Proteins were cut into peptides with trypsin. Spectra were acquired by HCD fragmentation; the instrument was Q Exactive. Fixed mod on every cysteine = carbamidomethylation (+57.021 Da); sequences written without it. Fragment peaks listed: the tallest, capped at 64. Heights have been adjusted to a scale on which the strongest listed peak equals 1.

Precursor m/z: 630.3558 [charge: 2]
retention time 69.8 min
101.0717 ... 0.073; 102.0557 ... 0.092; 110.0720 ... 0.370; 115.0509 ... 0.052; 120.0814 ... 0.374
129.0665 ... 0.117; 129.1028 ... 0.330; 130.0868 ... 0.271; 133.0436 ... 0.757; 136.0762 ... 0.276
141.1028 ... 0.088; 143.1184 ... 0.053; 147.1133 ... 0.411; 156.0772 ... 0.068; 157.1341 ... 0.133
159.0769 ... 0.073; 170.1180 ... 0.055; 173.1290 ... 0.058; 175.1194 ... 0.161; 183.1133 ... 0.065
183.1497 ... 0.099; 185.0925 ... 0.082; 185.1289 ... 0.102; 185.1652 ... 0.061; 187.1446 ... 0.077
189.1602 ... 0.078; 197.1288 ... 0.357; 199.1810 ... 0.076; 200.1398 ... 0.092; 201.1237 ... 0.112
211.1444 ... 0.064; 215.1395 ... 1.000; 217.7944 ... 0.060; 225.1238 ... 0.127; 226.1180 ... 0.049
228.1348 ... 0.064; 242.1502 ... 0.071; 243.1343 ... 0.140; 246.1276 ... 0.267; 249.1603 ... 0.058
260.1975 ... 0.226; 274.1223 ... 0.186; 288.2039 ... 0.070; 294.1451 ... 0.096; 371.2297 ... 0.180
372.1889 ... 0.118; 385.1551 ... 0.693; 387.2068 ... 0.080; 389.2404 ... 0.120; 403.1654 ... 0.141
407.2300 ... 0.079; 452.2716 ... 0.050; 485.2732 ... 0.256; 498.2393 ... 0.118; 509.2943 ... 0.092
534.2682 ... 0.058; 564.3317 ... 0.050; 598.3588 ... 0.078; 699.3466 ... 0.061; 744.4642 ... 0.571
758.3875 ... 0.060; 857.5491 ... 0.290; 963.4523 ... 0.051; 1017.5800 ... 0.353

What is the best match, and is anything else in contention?
  EICLLK(gg)ELK (confident, 99%)

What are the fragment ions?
[(215.1395, "a2"), (133.0436, "Imm-C(cam)"), (385.1551, "b3-H2O"), (744.4642, "y5"), (147.1133, "y1"), (1017.5800, "y7"), (129.1028, "y1-H2O"), (857.5491, "y6"), (130.0868, "y1-NH3"), (246.1276, "internal IC-CO"), (485.2732, "internal LK(gg)E"), (260.1975, "y2"), (274.1223, "internal IC"), (371.2297, "y3-H2O"), (403.1654, "b3"), (243.1343, "b2"), (225.1238, "b2-H2O"), (389.2404, "y3"), (372.1889, "internal K(gg)E"), (498.2393, "b4-H2O"), (509.2943, "y7^2"), (102.0557, "a1"), (387.2068, "internal ICL"), (598.3588, "internal LLK(gg)E")]